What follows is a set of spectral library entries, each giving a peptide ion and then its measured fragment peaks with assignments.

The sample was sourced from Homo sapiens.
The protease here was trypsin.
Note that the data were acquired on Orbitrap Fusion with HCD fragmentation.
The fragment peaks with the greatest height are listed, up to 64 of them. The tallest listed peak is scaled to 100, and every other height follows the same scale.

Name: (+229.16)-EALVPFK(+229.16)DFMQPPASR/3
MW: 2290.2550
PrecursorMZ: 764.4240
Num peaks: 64
110.071 23
120.081 37 F immonium
156.077 86
173.461 17
175.119 10 y_1
230.170 26 whole tag
285.135 15
303.145 55
359.213 12 b_1
376.276 8
402.214 10
430.249 14 b_2
443.792 29
510.268 8 y_5-NH3
527.294 22 y_5
530.352 8
543.335 27 b_3
544.299 13
573.839 7
587.836 9
638.365 11
642.404 32 b_4
666.872 49
679.909 28 b_8++
693.415 17
709.417 14
723.415 39
731.927 11
748.412 6
753.442 7 b_9++
758.425 8 parent-H2O+++
758.758 12 parent-NH3+++
770.461 7
773.446 7
787.444 51
793.962 6
815.455 11
815.954 100
818.962 8 b_10++
819.463 8 b_10++ iso1
825.438 34 y_12++
866.983 6
874.976 9 y_13++
875.490 41
880.978 6
881.479 8
882.993 22 b_11++
883.494 26 b_11++ iso1
885.490 21
886.581 11
888.990 7
889.488 71
932.027 11
933.463 20 y_8
946.031 36
967.033 7 y_15++
967.533 10 y_15++ iso1
995.566 11
1032.058 6
1048.489 6 y_9
1067.073 12
1067.574 37
1445.813 8
1649.869 8 y_12
How sure: 0.99

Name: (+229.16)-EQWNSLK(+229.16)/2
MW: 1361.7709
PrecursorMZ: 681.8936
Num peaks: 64
120.081 3
133.043 6
173.149 5
173.456 30
176.159 5
178.064 4
199.108 7
227.103 18
230.170 70 whole tag
240.097 4
248.180 6
272.070 5
289.096 7
331.218 15 a_1
356.145 18
359.213 38 b_1
376.276 73 y_1
379.209 8
381.230 6
416.235 10
459.276 11 a_2
487.271 38 b_2
489.361 14 y_2
517.282 16
523.345 58
576.392 23 y_3
602.372 6
630.367 34
634.375 10
639.313 4
645.353 12 a_3
651.404 27
672.885 18 parent-H2O++
673.383 39 parent-NH3++
674.353 5
677.383 4
687.383 12
690.434 36 y_4
703.421 6
713.404 18
731.415 74
762.437 13
779.461 11
787.395 22 b_4
846.432 6 a_5
856.416 4 b_5-H2O
874.427 21 b_5
876.514 31 y_5
939.488 9
943.005 4
957.509 15
969.506 5 b_6-H2O
987.510 21 b_6
1004.574 30 y_6
1068.538 6
1086.554 17
1133.618 26
1187.633 7
1188.634 14
1190.637 14
1204.652 42
1205.653 100
1207.660 88
1208.662 94
How sure: 0.99

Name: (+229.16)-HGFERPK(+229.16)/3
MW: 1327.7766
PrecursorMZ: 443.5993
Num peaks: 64
110.071 12 H immonium
112.087 5 R-NH3 immonium
115.087 6
120.081 9 F immonium
155.126 4
156.123 4
173.149 5
173.458 16
175.119 5
176.160 4
180.076 3
188.160 4
230.170 64 whole tag
237.168 18 y_2++
248.181 12
251.113 4
269.124 4
272.165 13
286.163 4 b_3++
306.705 4 y_3-NH3++
315.218 15 y_3++
336.687 3
339.233 6 a_1
350.683 5 b_4++
367.229 15 b_1
376.275 25 y_1
414.737 8
420.218 10 b_5-NH3++
422.782 4
423.916 7
424.250 22 b_2
428.735 24 b_5++
437.924 4 parent-NH3+++
472.326 4
473.328 85 y_2
481.784 22 y_6++
486.266 26
541.802 4
543.325 7 a_3
550.314 25
571.319 16 b_3
577.320 4
577.821 13
578.824 14
585.832 31
586.333 73
586.833 82
587.336 100
601.835 4
612.403 11 y_3-NH3
699.374 4
700.363 16 b_4
717.389 10
741.444 4 y_4-NH3
811.438 4
839.439 7 b_5-NH3
942.494 4
945.530 8 y_6-NH3
962.564 11 y_6
1012.532 6
1014.529 13
1016.535 8
1018.550 11
1020.549 13
How sure: 0.99

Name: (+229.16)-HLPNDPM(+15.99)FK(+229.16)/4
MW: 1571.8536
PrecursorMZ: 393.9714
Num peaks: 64
110.071 3 H immonium
120.081 27 F immonium
149.539 3
149.545 6
149.553 5
149.559 4
153.102 8
167.081 4
170.121 10
173.149 5
173.457 6
175.156 3
176.160 4
181.097 11
184.108 5 int PN-CO
184.118 9 b_1++
212.103 14 int PN
230.170 54 whole tag
231.113 2
240.660 3 b_2++
245.095 7 int PM(+15.99)
248.180 2
255.145 4
289.186 2 b_3++
303.694 6
310.103 9
317.690 3
323.697 4
327.130 58 int PND
332.210 5
339.234 21 a_1
343.856 3
346.208 16 b_4++
352.221 25 y_4-CH4SO++
365.240 3
366.222 3
367.229 100 b_1
375.273 2
376.275 64 y_1
384.220 6 y_4++
386.260 3
386.749 2
403.219 3
403.721 91 b_5++
409.734 3
424.183 2 int PNDP
440.214 4 int LPND
452.248 5 b_6++
452.318 9 a_2
466.756 4
479.312 2
480.313 79 b_2
505.333 3 y_2-H2O
515.282 3
522.339 3
523.344 72 y_2
533.329 7
589.357 3
606.382 18 y_3-CH4SO
634.377 7
670.381 6 y_3
691.411 5 b_4
703.434 12 y_4-CH4SO
806.437 19 b_5
How sure: 0.99

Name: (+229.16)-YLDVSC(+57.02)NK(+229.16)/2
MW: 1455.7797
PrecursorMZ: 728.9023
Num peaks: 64
110.071 4
149.533 3
149.540 5
149.546 11
149.554 6
149.560 5
173.150 3
173.462 6
230.113 8
230.170 49 whole tag
248.181 11
313.207 3
365.238 6 a_1
372.280 3
376.275 17 y_1
393.233 13 b_1
447.313 4
451.768 5
464.283 3
490.321 4 y_2
500.274 20
506.317 7 b_2
518.351 4
548.360 4
621.345 29 b_3
650.346 5 y_3
669.378 3
683.390 3
696.908 11
697.409 100
707.392 3
714.762 7
715.095 8
715.432 4
719.891 3 parent-H2O++
720.407 10 b_4
720.885 4
723.426 4
737.381 13 y_4
740.394 4
764.435 3
807.447 5 b_5
836.450 17 y_5
861.943 8
921.474 5
951.478 11 y_6
968.528 7
994.580 3
1015.499 3
1017.004 5
1064.564 10 y_7
1081.631 3
1099.523 4
1164.641 3
1188.593 9
1227.627 6
1235.683 5
1236.683 10
1238.690 8
1282.633 4
1284.644 4
1298.661 11
1299.660 24
1300.662 31
How sure: 0.90